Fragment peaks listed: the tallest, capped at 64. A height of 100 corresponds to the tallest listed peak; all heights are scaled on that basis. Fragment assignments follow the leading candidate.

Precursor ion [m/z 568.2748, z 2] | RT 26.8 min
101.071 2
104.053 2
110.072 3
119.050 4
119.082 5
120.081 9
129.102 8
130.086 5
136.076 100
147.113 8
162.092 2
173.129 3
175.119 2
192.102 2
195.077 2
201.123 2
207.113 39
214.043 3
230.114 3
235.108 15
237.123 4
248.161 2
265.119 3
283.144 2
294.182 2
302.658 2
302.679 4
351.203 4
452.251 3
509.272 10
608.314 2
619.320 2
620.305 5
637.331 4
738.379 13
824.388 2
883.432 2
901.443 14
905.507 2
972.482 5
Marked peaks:
147.113	y1 +K
294.182	y2 +F
351.203	y3 +G
452.251	y4 +T
509.272	y5 +G
637.331	y6 +Q
738.379	y7 +T
901.443	y8 +Y
972.482	y9 +A
235.108	b2 +YA
129.102	y1-18
130.086	y1-17
619.320	y6-18
620.305	y6-17
883.432	y8-18
207.113	a2
230.114	int(TQ)
237.123	int(YT-28)
265.119	int(YT)
101.071	immonium Q
120.081	immonium F
136.076	immonium Y
Assignment: YAYTQGTGFK [99%]
Modifications: none; Calculated monoisotopic mass: 1134.5346 Da; Matched intensity: 85%; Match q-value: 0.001

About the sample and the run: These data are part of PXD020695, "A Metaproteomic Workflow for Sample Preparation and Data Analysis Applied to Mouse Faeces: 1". Recorded for this sample: organism: mouse gut metagenome; material: faeces. The enzyme used for digestion was trypsin. Instrument: Q Exactive HF; fragmentation: HCD.